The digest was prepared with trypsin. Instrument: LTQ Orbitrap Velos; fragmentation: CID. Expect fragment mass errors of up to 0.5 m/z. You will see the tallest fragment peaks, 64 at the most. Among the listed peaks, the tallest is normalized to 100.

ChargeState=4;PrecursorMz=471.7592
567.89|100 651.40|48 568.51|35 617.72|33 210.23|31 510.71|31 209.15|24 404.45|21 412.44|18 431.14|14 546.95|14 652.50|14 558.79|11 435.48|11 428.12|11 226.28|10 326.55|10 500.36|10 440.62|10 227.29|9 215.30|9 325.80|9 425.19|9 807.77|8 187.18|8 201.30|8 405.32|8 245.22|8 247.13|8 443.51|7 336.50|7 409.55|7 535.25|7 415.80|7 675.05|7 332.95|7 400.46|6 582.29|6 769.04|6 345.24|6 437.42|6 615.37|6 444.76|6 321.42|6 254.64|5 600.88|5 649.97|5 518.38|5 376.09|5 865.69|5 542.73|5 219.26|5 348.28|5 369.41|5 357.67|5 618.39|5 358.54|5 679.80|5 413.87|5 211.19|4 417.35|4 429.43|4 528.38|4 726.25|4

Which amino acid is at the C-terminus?
Residue: lysine (K).

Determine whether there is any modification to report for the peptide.
Yes, the peptide has oxidation on M1.

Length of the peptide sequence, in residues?
The peptide has 17 residues.

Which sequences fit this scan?
M[+15.9949]VTSTDVDIVFSKVKAK (0.99)

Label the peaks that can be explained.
{"201.30": "y(2)-NH3", "219.26": "a(2)", "326.55": "b(6)²⁺", "348.28": "b(3)", "404.45": "y(7)²⁺", "417.35": "b(4)-H2O", "435.48": "b(4)", "510.71": "y(9)²⁺", "518.38": "b(5)-H2O", "546.95": "y(15)³⁺", "567.89": "y(10)²⁺", "617.72": "y(11)²⁺", "651.40": "b(6)", "652.50": "b(6) isotope", "675.05": "y(12)²⁺", "807.77": "y(7)", "865.69": "b(8)"}

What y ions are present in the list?
y7, y9, y10, y11, y12 and y15.